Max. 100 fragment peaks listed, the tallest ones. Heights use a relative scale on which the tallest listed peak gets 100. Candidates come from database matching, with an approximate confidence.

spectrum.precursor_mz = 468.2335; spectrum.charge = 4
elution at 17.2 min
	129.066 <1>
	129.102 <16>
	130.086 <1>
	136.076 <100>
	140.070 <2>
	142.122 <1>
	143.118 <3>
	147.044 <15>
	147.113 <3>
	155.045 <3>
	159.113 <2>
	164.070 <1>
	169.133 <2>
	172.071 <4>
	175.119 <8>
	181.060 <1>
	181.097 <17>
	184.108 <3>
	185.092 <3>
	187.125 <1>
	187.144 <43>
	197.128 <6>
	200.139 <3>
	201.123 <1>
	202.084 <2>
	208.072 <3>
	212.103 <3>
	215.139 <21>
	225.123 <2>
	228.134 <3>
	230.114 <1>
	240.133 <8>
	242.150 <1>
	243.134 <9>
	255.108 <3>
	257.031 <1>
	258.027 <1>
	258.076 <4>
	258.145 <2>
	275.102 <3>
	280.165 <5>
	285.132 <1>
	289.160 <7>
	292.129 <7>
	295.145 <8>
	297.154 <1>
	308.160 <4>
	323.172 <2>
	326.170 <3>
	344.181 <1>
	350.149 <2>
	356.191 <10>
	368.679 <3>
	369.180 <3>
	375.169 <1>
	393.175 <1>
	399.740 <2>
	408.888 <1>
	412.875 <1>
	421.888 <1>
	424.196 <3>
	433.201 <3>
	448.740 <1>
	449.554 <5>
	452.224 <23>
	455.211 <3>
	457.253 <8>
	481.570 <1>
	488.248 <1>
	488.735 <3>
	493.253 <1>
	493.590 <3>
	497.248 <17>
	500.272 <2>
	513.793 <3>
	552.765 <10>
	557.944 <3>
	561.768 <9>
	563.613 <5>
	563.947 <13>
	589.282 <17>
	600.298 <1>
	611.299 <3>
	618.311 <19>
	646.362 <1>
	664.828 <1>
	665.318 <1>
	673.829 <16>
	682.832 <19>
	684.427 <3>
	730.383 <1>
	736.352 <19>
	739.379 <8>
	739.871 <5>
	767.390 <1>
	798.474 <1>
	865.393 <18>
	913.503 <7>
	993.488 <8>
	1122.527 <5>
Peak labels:
* 175.119 = y1 +R
* 289.160 = y2 +N
* 452.224 = y3 +Y
* 589.282 = y4 +H
* 295.145 = y4 2+
* 736.352 = y5 +F
* 368.679 = y5 2+
* 865.393 = y6 +E
* 433.201 = y6 2+
* 993.488 = y7 +K
* 497.248 = y7 2+
* 1122.527 = y8 +E
* 561.768 = y8 2+
* 618.311 = y9 2+ +L
* 682.832 = y10 2+ +E
* 739.379 = y11 2+ +L
* 493.253 = y11 3+
* 292.129 = b2 +YQ
* 393.175 = b3 +T
* 424.196 = y6-H2O 2+
* 488.735 = y7-NH3 2+
* 552.765 = y8-H2O 2+
* 673.829 = y10-H2O 2+
* 275.102 = b2-NH3
* 375.169 = b3-H2O
* 488.248 = b4-H2O
* 730.383 = b6-H2O
* 187.144 = int. TL-CO
* 197.128 = int. TL-H2O
* 212.103 = int. QT-H2O
* 215.139 = int. TL
* 225.123 = int. LE-H2O
* 230.114 = int. QT
* 240.133 = int. EK-H2O
* 243.134 = int. LE
* 258.145 = int. EK
* 285.132 = int. FH
* 326.170 = int. TLE-H2O
* 344.181 = int. TLE
* 500.272 = int. ELEK
* 136.076 = immonium Y
Candidate sequences:
- YQTLELEKEFHYNR (confident, 99%)
Modifications: none
Molecular formula: C85H124N22O26
Error: -0.4 ppm
Bonds covered: 12 of 13
Residues the ladder does not order: Y1-Q2

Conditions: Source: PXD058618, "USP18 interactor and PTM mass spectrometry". Organism: Homo sapiens. HEK293T cells transfected with USP18 ± 6HF-ISG15; anti-FLAG IP, SDS-PAGE, USP18 band excised, in-gel trypsin digest, C18 desalting; Easy nLC 1200, EasySpray C18 45 min gradient, Q Exactive HF DDA top15 HCD. Conditions of this sample: strain: HEK293T; material: cells (immunoprecipitate gel band); extract: anti-FLAG immunoprecipitation. Digestion was done with trypsin. Fragmentation by HCD; spectra measured on Q Exactive HF.